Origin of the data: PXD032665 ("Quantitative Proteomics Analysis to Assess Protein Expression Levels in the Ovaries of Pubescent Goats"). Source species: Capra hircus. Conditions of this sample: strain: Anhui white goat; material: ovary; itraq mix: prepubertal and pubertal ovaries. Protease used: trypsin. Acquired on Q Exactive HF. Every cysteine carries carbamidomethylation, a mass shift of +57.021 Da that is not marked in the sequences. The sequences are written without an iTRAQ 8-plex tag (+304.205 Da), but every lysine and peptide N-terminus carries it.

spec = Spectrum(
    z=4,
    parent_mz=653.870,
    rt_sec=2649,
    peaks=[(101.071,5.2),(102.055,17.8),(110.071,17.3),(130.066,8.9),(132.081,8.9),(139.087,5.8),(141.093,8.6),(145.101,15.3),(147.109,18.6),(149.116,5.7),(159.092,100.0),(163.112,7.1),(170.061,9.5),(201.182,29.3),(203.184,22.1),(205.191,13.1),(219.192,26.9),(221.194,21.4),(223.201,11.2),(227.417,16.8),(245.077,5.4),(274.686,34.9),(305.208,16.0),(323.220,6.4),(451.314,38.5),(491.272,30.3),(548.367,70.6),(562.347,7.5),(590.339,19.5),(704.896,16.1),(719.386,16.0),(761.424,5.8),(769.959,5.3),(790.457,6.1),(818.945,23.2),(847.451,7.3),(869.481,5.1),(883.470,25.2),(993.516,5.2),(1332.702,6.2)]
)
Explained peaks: 101.071: imm. Q | 102.055: imm. E | 159.092: imm. W | 245.077: internal-DE | 274.686: y_2^2+ | 305.208: cleaved tag | 451.314: y_1 | 491.272: b_2 | 548.367: y_2 | 562.347: a_3 | 590.339: b_3 | 704.896: b_7^2+ | 719.386: b_4 | 761.424: b_8^2+ | 790.457: internal-EKLD | 818.945: b_9^2+ | 847.451: b_5 | 883.470: b_10^2+
Possible peptides:
1) GEVEQEKLDEIWPK (prob. 0.99)
Molecular formula: C97[13C]21H190N27[15N]3O35
Matched intensity: 62%
Bonds covered: 10 of 13
From protein: Calcium-transporting ATPase (ATP2B4, A0A452FKM9)
Residues: 735-748
Measured neutral mass: 2611.451 Da
Order not fixed by the main ion series: G1-E2, E6-K7, I11-W12